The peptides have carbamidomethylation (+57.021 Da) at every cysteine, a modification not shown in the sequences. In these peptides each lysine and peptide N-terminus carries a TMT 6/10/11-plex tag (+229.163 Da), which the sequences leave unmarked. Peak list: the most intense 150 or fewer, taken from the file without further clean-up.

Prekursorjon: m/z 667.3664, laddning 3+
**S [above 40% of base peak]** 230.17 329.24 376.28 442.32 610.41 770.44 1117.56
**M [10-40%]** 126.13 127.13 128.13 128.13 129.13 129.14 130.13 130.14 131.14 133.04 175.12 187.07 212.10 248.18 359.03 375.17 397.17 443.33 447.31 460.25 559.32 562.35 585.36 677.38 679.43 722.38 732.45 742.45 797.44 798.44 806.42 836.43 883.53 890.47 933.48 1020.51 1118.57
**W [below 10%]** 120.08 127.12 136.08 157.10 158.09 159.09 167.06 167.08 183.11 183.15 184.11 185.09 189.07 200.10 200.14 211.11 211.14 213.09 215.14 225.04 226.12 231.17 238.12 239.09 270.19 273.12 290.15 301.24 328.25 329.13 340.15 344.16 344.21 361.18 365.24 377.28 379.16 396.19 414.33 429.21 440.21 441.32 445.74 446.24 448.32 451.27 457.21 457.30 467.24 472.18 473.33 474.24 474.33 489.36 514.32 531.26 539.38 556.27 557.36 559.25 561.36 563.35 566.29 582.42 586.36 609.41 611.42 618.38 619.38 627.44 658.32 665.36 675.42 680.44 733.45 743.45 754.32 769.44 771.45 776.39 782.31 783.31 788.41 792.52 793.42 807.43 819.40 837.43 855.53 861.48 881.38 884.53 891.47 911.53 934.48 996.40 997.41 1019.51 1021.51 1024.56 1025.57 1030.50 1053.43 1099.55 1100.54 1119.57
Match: VIPACLPSPNYVVADR
Assignment confidence: very strong
Mass error: +0.5 ppm
Share of listed intensity explained: 61%
Backbone bonds with an ion: 15 of 15
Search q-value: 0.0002
Order taken from the database: none
What each peak is: y1+ at 175.12, y2+ at 290.15, y3+ at 361.18, y4+ at 460.25, y5+ at 559.32, y6+ at 722.38, y7+ at 836.43, y8+ at 933.48, y8++ at 467.24, y9+ at 1020.51, y10+ at 1117.56, b1+ at 329.24, b2+ at 442.32, b3+ at 539.38, b4+ at 610.41, b5+ at 770.44, b6+ at 883.53, y1-NH3+ at 158.09, y2-NH3+ at 273.12, y3-NH3+ at 344.16, y7-NH3+ at 819.40, y10-H2O+ at 1099.55, y10-NH3+ at 1100.54, a1+ at 301.24, a2+ at 414.33, a4+ at 582.42, a5+ at 742.45, a6+ at 855.53, internal PS-CO at 157.10, internal PS-H2O at 167.08, internal IP-CO at 183.15, internal PN-CO at 184.11, internal PS at 185.09, internal AD at 187.07, internal IP at 211.14, internal PN at 212.10, internal PAC at 329.13, internal PNY at 375.17, internal PSPN at 396.19, internal PNYV at 474.24, internal PSPNY at 559.25, internal PSPNYV at 658.32, imm. C(cam) at 133.04, imm. Y at 136.08, intact tag at 230.17, reporter ion at 126.13, reporter ion at 127.12, reporter ion at 127.13, reporter ion at 128.13, reporter ion at 128.13, reporter ion at 129.13, reporter ion at 129.14, reporter ion at 130.13, reporter ion at 130.14, reporter ion at 131.14, intact tag M+1 at 231.17, b2+ M+1 at 443.33, b4+ M+1 at 611.42, a5+ M+1 at 743.45, b5+ M+1 at 771.45, y7+ M+1 at 837.43, b6+ M+1 at 884.53, y8+ M+1 at 934.48, y9+ M+1 at 1021.51, y10+ M+1 at 1118.57, y10+ M+2 at 1119.57

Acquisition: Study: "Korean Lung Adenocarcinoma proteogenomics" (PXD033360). Organism: Homo sapiens. Sample details: material: lung tissue; clinical group: never-smoker lung adenocarcinoma without EGFR or ALK alteration; extract: tryptic peptides, high-pH reversed-phase fraction, global proteome; fraction: 13. Cleavage enzyme: trypsin. Acquired on Q Exactive with HCD.